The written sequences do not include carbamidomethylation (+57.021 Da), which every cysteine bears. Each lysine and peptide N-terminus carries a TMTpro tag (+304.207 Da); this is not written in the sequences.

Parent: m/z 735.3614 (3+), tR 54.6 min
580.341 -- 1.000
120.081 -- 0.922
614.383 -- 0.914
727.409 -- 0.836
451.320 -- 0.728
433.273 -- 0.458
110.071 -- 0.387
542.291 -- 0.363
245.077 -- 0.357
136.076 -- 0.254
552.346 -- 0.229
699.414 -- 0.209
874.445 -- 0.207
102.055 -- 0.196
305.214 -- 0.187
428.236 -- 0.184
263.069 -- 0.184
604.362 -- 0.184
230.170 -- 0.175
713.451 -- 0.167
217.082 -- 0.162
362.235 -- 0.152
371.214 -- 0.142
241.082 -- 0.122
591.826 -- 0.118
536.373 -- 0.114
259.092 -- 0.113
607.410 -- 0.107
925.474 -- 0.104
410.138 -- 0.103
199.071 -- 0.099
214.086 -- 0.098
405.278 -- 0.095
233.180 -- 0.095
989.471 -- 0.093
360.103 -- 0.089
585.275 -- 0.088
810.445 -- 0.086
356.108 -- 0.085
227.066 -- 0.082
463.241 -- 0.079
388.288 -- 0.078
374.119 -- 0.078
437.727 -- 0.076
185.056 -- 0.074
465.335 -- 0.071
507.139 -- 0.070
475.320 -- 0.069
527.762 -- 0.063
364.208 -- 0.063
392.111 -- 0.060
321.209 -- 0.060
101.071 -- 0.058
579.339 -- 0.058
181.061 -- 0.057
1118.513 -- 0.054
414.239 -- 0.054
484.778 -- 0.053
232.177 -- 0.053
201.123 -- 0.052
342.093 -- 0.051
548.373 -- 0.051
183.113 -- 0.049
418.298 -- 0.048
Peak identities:
m/z 102.06: Imm-E
m/z 120.08: Imm-F
m/z 136.08: Imm-Y
m/z 217.08: int(DE-CO)
m/z 227.07: int(DE-H2O)
m/z 241.08: int(EE-H2O)
m/z 245.08: int(DE)
m/z 259.09: int(EE)
m/z 263.07: int(M(+15.99)D)
m/z 305.21: whole tag
m/z 342.09: int(DED-H2O)
m/z 356.11: int(EDE-H2O)
m/z 360.10: int(DED)
m/z 362.24: b1
m/z 374.12: int(EDE)
m/z 392.11: int(M(+15.99)DE)
m/z 405.28: a2
m/z 410.14: int(FM(+15.99)D)
m/z 433.27: b2
m/z 451.32: y1
m/z 507.14: int(M(+15.99)DED)
m/z 552.35: a3
m/z 580.34: b3
m/z 614.38: y2
m/z 699.41: a4
m/z 713.45: y3
m/z 727.41: b4
m/z 810.45: b5-CH4SO
m/z 874.45: b5
m/z 925.47: b6-CH4SO
m/z 989.47: b6
m/z 1118.51: b7
Top candidate: GAFFM(+15.99)DEDEEVYK 0.99
Modifications: oxidation on M5
Mass error: -0.8 ppm
Explained intensity: 72%
Bonds covered: 10 of 12
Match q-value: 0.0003
Protein match: Microfibrillar-associated protein 1 (MFAP1, P55081)
Location: 345-357
Measured neutral mass: 2203.062 Da
Order not shown by the fragments: D8-E10

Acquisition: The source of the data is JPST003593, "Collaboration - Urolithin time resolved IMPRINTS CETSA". Sample source (organism): Homo sapiens. Sample conditions: strain: HEK293; material: cells; fraction: 8. Proteolysis: trypsin. MS instrument: Q Exactive | fragmentation: HCD.